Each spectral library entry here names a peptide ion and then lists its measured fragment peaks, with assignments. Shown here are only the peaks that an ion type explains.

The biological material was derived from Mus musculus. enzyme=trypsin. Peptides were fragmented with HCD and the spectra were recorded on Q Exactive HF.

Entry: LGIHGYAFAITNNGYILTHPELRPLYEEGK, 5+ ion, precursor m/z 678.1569
930.479: 100 [b(9)]
841.448: 78 [y(14)^2+]
120.081: 68 [F immonium]
897.991: 66 [y(15)^2+]
665.855: 57 [y(11)^2+]
136.076: 56 [Y immonium]
776.399: 51 [y(13)-NH3^2+]
859.448: 51 [b(8)]
110.072: 46 [H immonium]
785.408: 40 [y(13)^2+ 13C]
204.134: 37 [y(2)]
784.909: 35 [y(13)^2+]
1330.686: 35 [y(11)]
734.878: 35 [y(12)^2+ 13C]
734.382: 33 [y(12)^2+]
147.113: 31 [y(1)]
216.098: 31 [internal-TN]
817.406: 30 [y(7)-H2O]
712.374: 27 [b(7)]
223.156: 26 [internal-IH-CO]
1008.032: 26 [y(17)^2+]
215.140: 26 [internal-IT]
672.360: 26 [y(17)^3+]
129.103: 26 [y(1)-H2O]
552.806: 25 [y(9)^2+]
1043.563: 20 [b(10)]
979.517: 19 [y(16)^2+]
748.394: 19 [y(19)^3+]
251.151: 18 [internal-IH]
599.331: 17 [y(15)^3+ 13C]
187.144: 16 [internal-IT-CO]
1065.052: 15 [y(18)^2+]
902.489: 15 [a(9)]
782.067: 15 [y(20)^3+]
832.438: 14 [y(14)-H2O^2+]
102.056: 14 [E immonium]
598.998: 14 [y(15)^3+]
197.129: 12 [internal-IT-H2O]
130.086: 12 [y(1)-NH3]
710.371: 12 [y(18)^3+]
818.398: 11 [y(7)-NH3]
Probability: 99%

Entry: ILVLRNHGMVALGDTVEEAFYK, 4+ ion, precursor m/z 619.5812
602.853: 100 [b(11)^2+]
786.366: 84 [y(6)]
745.418: 63 [b(14)^2+]
120.081: 57 [F immonium]
567.335: 49 [b(10)^2+]
517.800: 43 [b(9)^2+]
310.176: 37 [y(2)]
129.102: 36 [y(1)-H2O]
786.937: 33 [b(15)-H2O^2+]
657.322: 30 [y(5)]
452.280: 28 [b(8)^2+]
147.113: 25 [y(1)]
659.395: 23 [b(12)^2+]
528.283: 22 [y(4)]
136.076: 22 [Y immonium]
199.180: 20 [a(2)]
457.245: 19 [y(3)]
795.942: 19 [b(15)^2+]
687.904: 17 [b(13)^2+]
227.176: 15 [b(2)]
885.431: 15 [y(7)]
102.055: 14 [E immonium]
110.072: 13 [H immonium]
130.086: 13 [y(1)-NH3]
768.360: 13 [y(6)-H2O]
173.128: 12 [internal-TV-CO]
846.527: 11 [b(7)]
330.131: 7 [internal-EEA]
201.124: 7 [internal-TV]
639.311: 7 [y(5)-H2O]
259.093: 6 [internal-EE]
312.118: 6 [internal-EEA-H2O]
286.140: 5 [internal-LGD]
1133.659: 5 [b(10)]
1034.584: 5 [b(9)]
477.200: 5 [internal-EEAF]
241.082: 4 [internal-EE-H2O]
201.088: 4 [internal-EA]
594.844: 4 [b(11)-NH3^2+ 13C]
594.343: 4 [b(11)-NH3^2+]
229.118: 4 [internal-VE]
348.157: 4 [internal-EAF]
357.176: 4 [internal-ALGD]
104.053: 3 [M immonium]
530.968: 3 [b(15)^3+]
836.967: 3 [b(16)-NH3^2+]
Probability: 99%

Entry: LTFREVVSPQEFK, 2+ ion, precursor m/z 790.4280
215.139: 100 [b(2)]
187.144: 94 [a(2)]
932.518: 81 [b(8)]
294.181: 79 [y(2)]
1286.676: 76 [b(11)]
147.113: 69 [y(1)]
129.102: 59 [y(1)-H2O]
845.487: 56 [b(7)]
120.081: 39 [F immonium]
735.365: 38 [y(6)]
648.332: 36 [y(5)]
130.086: 34 [y(1)-NH3]
781.920: 29 [precursor-NH3^2+]
1157.634: 28 [b(10)]
355.161: 23 [internal-PQE]
1258.677: 23 [a(11)]
781.425: 22 [precursor-H2O^2+]
405.214: 22 [y(3)-H2O]
277.155: 21 [y(2)-NH3]
1433.749: 18 [b(12)]
914.497: 16 [b(8)-H2O]
643.843: 15 [b(11)^2+]
423.227: 15 [y(3)]
101.071: 13 [Q immonium]
817.498: 13 [a(7)]
1129.636: 12 [a(10)]
197.129: 12 [b(2)-H2O]
746.423: 12 [b(6)]
102.055: 11 [E immonium]
442.194: 10 [internal-SPQE]
Probability: 99%

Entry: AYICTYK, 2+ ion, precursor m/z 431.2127
136.076: 100 [Y immonium]
207.113: 73 [a(2)]
627.316: 47 [y(5)]
147.113: 35 [y(1)]
129.102: 34 [y(1)-H2O]
514.234: 29 [y(4)]
310.176: 22 [y(2)]
130.087: 21 [y(1)-NH3]
235.108: 18 [b(2)]
411.225: 12 [y(3)]
318.149: 9 [internal-ICT]
790.380: 8 [y(6)]
300.137: 6 [internal-ICT-H2O]
609.306: 4 [y(5)-H2O]
292.166: 3 [y(2)-H2O]
Probability: 99%

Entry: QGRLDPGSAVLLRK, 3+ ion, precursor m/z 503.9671
200.139: 100 [y(3)-NH3^2+]
529.382: 21 [y(4)]
129.102: 14 [y(1)-H2O]
570.298: 13 [b(5)]
628.448: 10 [y(5)]
147.113: 10 [y(1)]
553.275: 8 [b(5)-NH3]
416.298: 7 [y(3)]
882.439: 7 [b(9)]
130.087: 6 [y(1)-NH3]
699.484: 6 [y(6)]
397.202: 6 [b(8)-H2O^2+]
276.648: 5 [b(5)-H2O^2+]
406.206: 5 [b(8)^2+]
314.730: 5 [y(5)^2+]
793.398: 4 [b(8)-H2O]
265.196: 4 [y(4)^2+]
724.373: 4 [b(7)]
470.802: 4 [y(9)^2+]
811.405: 4 [b(8)]
786.519: 4 [y(7)]
101.071: 3 [a(1)]
432.720: 3 [b(9)-H2O^2+]
441.728: 3 [b(9)^2+]
258.144: 3 [internal-SAV]
707.349: 2 [b(7)-NH3]
865.417: 2 [b(9)-NH3]
Probability: 99%